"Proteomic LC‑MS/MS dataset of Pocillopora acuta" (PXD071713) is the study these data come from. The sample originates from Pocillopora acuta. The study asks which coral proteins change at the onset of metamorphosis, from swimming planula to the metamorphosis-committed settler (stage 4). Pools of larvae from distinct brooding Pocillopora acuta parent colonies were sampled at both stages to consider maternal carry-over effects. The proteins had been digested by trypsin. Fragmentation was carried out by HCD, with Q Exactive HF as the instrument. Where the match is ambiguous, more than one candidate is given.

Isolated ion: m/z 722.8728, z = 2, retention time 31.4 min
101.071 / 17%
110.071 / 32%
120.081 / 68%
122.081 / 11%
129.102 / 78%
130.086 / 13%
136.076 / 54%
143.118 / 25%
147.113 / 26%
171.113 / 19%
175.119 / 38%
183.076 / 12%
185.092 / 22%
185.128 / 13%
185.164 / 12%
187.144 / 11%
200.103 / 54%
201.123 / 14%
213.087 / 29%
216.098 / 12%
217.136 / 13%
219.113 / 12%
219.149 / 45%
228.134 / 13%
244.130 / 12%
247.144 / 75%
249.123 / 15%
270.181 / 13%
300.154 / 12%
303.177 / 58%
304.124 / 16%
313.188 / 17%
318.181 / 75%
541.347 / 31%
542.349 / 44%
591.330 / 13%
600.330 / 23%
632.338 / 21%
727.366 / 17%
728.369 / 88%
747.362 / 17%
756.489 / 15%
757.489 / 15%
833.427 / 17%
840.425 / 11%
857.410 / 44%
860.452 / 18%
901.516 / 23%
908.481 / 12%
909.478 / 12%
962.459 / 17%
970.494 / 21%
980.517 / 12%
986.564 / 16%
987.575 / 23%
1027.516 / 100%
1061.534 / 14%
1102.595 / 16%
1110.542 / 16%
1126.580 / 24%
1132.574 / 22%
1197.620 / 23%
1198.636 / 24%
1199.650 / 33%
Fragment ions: 147.113 [y1 +K]; 833.427 [y7]; 962.459 [y8 +E]; 1061.534 [y9 +V]; 1132.574 [y10 +A]; 200.103 [b2 +AQ]; 313.188 [b3 +I]; 129.102 [y1-18]; 130.086 [y1-17]; 244.130 [y2-17]; 183.076 [b2-17]; 101.071 [immonium Q]
Match: AQIAVEC[Carbamidomethyl]LDALNK
Posterior probability: 0.90
Modifications: carbamidomethylation on C7
Molecular formula: C61H105N17O21S
Calculated mass: 1443.7392 Da
Bond coverage: 6 of 12
Stretches of unproven order: A1-Q2, C7-N12